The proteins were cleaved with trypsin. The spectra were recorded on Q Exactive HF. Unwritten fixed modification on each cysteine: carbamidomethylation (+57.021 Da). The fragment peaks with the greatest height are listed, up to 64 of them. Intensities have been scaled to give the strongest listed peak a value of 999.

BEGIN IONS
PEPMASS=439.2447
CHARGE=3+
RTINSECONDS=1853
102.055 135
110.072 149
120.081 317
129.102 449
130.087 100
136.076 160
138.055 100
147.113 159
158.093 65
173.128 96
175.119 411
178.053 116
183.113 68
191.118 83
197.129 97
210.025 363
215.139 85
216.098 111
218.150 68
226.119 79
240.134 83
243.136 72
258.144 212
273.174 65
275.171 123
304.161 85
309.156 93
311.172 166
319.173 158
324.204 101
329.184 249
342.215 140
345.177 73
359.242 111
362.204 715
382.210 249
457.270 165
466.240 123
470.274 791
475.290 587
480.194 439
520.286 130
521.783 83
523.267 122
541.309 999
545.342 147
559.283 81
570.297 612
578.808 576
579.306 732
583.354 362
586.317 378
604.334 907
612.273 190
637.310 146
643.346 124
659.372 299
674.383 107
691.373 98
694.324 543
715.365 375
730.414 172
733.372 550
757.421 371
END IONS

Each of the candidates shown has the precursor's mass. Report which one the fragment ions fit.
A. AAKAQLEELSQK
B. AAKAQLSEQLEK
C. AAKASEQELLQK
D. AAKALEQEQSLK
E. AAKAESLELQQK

AAKAQLEELSQK, option A. b and y ions matched: 9 for A, 5 for B, 3 for C, 4 for D and 3 for E.

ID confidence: 0.99
Assigned peaks: 102.06 imm(E) | 129.10 y1-H2O | 130.09 y1-NH3 | 147.11 y1 | 258.14 y2-NH3 | 275.17 y2 | 311.17 LSQ-H2O internal | 324.20 b4-H2O | 329.18 LSQ internal | 342.22 b4 | 345.18 y3-NH3 | 362.20 y3 | 457.27 y4-H2O | 470.27 b5 | 475.29 y4 | 578.81 y10-NH3(2+) | 579.31 y10-NH3(2+) M+1 | 583.35 b6 | 586.32 y5-H2O | 604.33 y5 | 715.37 y6-H2O | 733.37 y6